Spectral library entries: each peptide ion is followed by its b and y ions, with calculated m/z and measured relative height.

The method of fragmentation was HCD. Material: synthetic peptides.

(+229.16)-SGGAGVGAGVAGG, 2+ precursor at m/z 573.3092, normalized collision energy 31
- Masse 843.452 Int. 100 [b9]
- Masse 658.372 Int. 30 [b6]
- Masse 715.394 Int. 26 [b7]
- Masse 786.431 Int. 22 [b8]
- Masse 204.098 Int. 19 [y3]
- Masse 942.521 Int. 18 [b10]
- Masse 559.304 Int. 17 [b5]
- Masse 133.061 Int. 7 [y2]
- Masse 502.282 Int. 5 [b4]
- Masse 360.188 Int. 2 [y5]
- Masse 488.246 Int. 2 [y7]
- Masse 303.166 Int. 1 [y4]
- Masse 1013.558 Int. 1 [b11]

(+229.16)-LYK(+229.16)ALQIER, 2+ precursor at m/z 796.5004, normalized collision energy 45
- Masse 175.119 Int. 100 [y1]
- Masse 343.254 Int. 73 [b1]
- Masse 506.318 Int. 47 [b2]
- Masse 467.810 Int. 32 [b4++]
- Masse 524.352 Int. 31 [b5++]
- Masse 863.576 Int. 29 [b3]
- Masse 588.381 Int. 27 [b6++]
- Masse 729.425 Int. 15 [y6]
- Masse 934.613 Int. 15 [b4]
- Masse 304.162 Int. 11 [y2]
- Masse 545.304 Int. 11 [y4]
- Masse 1249.747 Int. 11 [y8]
- Masse 658.388 Int. 10 [y5]
- Masse 417.246 Int. 9 [y3]
- Masse 1047.697 Int. 9 [b5]
- Masse 1086.683 Int. 9 [y7]
- Masse 1175.755 Int. 9 [b6]
- Masse 644.923 Int. 3 [b7++]
- Masse 625.377 Int. 2 [y8++]

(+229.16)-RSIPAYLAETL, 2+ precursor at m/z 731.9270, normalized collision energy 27
- Masse 615.856 Int. 100 [b9++]
- Masse 666.380 Int. 81 [b10++]
- Masse 551.335 Int. 33 [b8++]
- Masse 233.150 Int. 23 [y2]
- Masse 515.816 Int. 22 [b7++]
- Masse 586.387 Int. 9 [b3]
- Masse 459.274 Int. 8 [b6++]
- Masse 1230.704 Int. 8 [b9]
- Masse 1101.662 Int. 7 [b8]
- Masse 1030.625 Int. 6 [b7]
- Masse 917.541 Int. 5 [b6]
- Masse 132.102 Int. 4 [y1]
- Masse 877.467 Int. 4 [y8]
- Masse 362.192 Int. 3 [y3]
- Masse 754.477 Int. 3 [b5]
- Masse 473.303 Int. 2 [b2]
- Masse 546.313 Int. 2 [y5]
- Masse 386.271 Int. 1 [b1]
- Masse 433.229 Int. 1 [y4]

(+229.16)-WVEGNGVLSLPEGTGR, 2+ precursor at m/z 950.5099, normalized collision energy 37
- Masse 416.250 Int. 100 [b1]
- Masse 390.210 Int. 66 [y4]
- Masse 1256.659 Int. 52 [y13]
- Masse 616.305 Int. 51 [y6]
- Masse 515.318 Int. 48 [b2]
- Masse 644.361 Int. 44 [b3]
- Masse 1484.770 Int. 42 [y15]
- Masse 971.515 Int. 41 [b7]
- Masse 1385.702 Int. 39 [y14]
- Masse 872.446 Int. 38 [b6]
- Masse 1085.595 Int. 25 [y11]
- Masse 1171.631 Int. 25 [b9]
- Masse 816.421 Int. 24 [y8]
- Masse 1084.599 Int. 22 [b8]
- Masse 929.505 Int. 21 [y9]
- Masse 175.119 Int. 19 [y1]
- Masse 815.425 Int. 17 [b5]
- Masse 729.389 Int. 14 [y7]
- Masse 701.382 Int. 11 [b4]
- Masse 1284.715 Int. 11 [b10]
- Masse 1199.638 Int. 10 [y12]
- Masse 232.140 Int. 7 [y2]
- Masse 1028.573 Int. 7 [y10]
- Masse 333.188 Int. 4 [y3]
- Masse 519.252 Int. 4 [y5]
- Masse 1510.810 Int. 3 [b12]

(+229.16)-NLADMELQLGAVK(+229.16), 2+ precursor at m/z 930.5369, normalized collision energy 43
- Masse 643.361 Int. 100 [b4]
- Masse 344.213 Int. 87 [b1]
- Masse 376.276 Int. 63 [y1]
- Masse 903.444 Int. 47 [b6]
- Masse 457.297 Int. 42 [b2]
- Masse 603.403 Int. 31 [y4]
- Masse 528.334 Int. 25 [b3]
- Masse 475.344 Int. 24 [y2]
- Masse 774.402 Int. 21 [b5]
- Masse 716.487 Int. 19 [y5]
- Masse 1016.528 Int. 16 [b7]
- Masse 546.381 Int. 13 [y3]
- Masse 1144.587 Int. 13 [b8]
- Masse 844.545 Int. 7 [y6]
- Masse 957.629 Int. 5 [y7]
- Masse 1314.693 Int. 4 [b10]
- Masse 1217.713 Int. 3 [y9]
- Masse 1257.671 Int. 3 [b9]
- Masse 1086.672 Int. 2 [y8]
- Masse 1385.730 Int. 2 [b11]
- Masse 1403.777 Int. 1 [y11]

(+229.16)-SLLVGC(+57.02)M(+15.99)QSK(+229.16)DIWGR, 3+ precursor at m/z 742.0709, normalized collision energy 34
- Masse 531.304 Int. 100 [y4]
- Masse 543.370 Int. 53 [b3]
- Masse 430.286 Int. 37 [b2]
- Masse 642.439 Int. 37 [b4]
- Masse 175.119 Int. 32 [y1]
- Masse 317.202 Int. 32 [b1]
- Masse 847.455 Int. 26 [b11++]
- Masse 232.140 Int. 16 [y2]
- Masse 418.220 Int. 16 [y3]
- Masse 699.460 Int. 16 [b5]
- Masse 609.843 Int. 11 [y8++]
- Masse 646.331 Int. 11 [y5]
- Masse 859.491 Int. 11 [b6]
- Masse 502.298 Int. 5 [y6++]
- Masse 545.814 Int. 5 [y7++]
- Masse 791.887 Int. 5 [y11++]
- Masse 903.997 Int. 5 [b12++]

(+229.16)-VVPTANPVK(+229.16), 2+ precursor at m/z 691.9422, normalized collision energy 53
- Masse 329.239 Int. 100 [b1]
- Masse 376.276 Int. 31 [y1]
- Masse 428.307 Int. 27 [b2]
- Masse 572.397 Int. 15 [y3]
- Masse 475.344 Int. 6 [y2]
- Masse 626.407 Int. 4 [b4]
- Masse 686.440 Int. 1 [y4]
- Masse 697.445 Int. 1 [b5]

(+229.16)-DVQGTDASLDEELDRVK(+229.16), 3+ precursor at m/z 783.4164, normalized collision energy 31
- Masse 559.324 Int. 100 [y7++]
- Masse 316.226 Int. 81 [y3++]
- Masse 752.414 Int. 68 [y11++]
- Masse 845.420 Int. 35 [b6]
- Masse 1231.600 Int. 32 [b10]
- Masse 376.276 Int. 26 [y1]
- Masse 494.803 Int. 26 [y6++]
- Masse 888.962 Int. 26 [y14++]
- Masse 1002.526 Int. 26 [y16++]
- Masse 345.197 Int. 23 [b1]
- Masse 444.266 Int. 19 [b2]
- Masse 1717.797 Int. 19 [b14]
- Masse 572.324 Int. 16 [b3]
- Masse 952.992 Int. 16 [y15++]
- Masse 430.282 Int. 13 [y5++]
- Masse 937.452 Int. 13 [b15++]
- Masse 986.987 Int. 13 [b16++]
- Masse 1003.489 Int. 13 [b8]
- Masse 475.344 Int. 10 [y2]
- Masse 616.838 Int. 10 [y8++]
- Masse 716.896 Int. 6 [y10++]
- Masse 730.393 Int. 6 [b5]
- Masse 631.445 Int. 3 [y3]
- Masse 673.380 Int. 3 [y9++]
- Masse 860.452 Int. 3 [y13++]
- Masse 916.457 Int. 3 [b7]
- Masse 1360.643 Int. 3 [b11]
- Masse 1489.686 Int. 3 [b12]

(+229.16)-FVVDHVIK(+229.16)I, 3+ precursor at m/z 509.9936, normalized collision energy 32
- Masse 414.234 Int. 100 [b5++]
- Masse 602.444 Int. 68 [y3]
- Masse 690.402 Int. 52 [b4]
- Masse 489.360 Int. 38 [y2]
- Masse 463.768 Int. 27 [b6++]
- Masse 701.512 Int. 17 [y4]
- Masse 827.461 Int. 8 [b5]
- Masse 419.789 Int. 7 [y5++]
- Masse 476.307 Int. 5 [b2]
- Masse 575.375 Int. 5 [b3]
- Masse 520.311 Int. 4 [b7++]
- Masse 377.239 Int. 2 [b1]
- Masse 477.303 Int. 2 [y6++]
- Masse 576.371 Int. 1 [y8++]

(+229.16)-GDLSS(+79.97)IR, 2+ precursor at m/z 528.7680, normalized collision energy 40
- Masse 175.119 Int. 100 [y1]
- Masse 402.219 Int. 72 [b2]
- Masse 288.203 Int. 30 [y2]
- Masse 515.303 Int. 29 [b3]
- Masse 602.335 Int. 7 [b4]
- Masse 287.192 Int. 6 [b1]
- Masse 882.417 Int. 2 [b6]

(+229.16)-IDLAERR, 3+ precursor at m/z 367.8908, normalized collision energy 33
- Masse 322.696 Int. 100 [y5++]
- Masse 458.281 Int. 89 [b2]
- Masse 166.114 Int. 30 [y2++]
- Masse 175.119 Int. 28 [y1]
- Masse 571.365 Int. 14 [b3]
- Masse 343.254 Int. 13 [b1]
- Masse 380.209 Int. 7 [y6++]
- Masse 642.402 Int. 6 [b4]
- Masse 266.154 Int. 5 [y4++]
- Masse 331.220 Int. 5 [y2]
- Masse 464.277 Int. 5 [b6++]
- Masse 531.300 Int. 4 [y4]
- Masse 771.445 Int. 4 [b5]
- Masse 460.263 Int. 3 [y3]
- Masse 230.635 Int. 2 [y3++]
- Masse 759.411 Int. 2 [y6]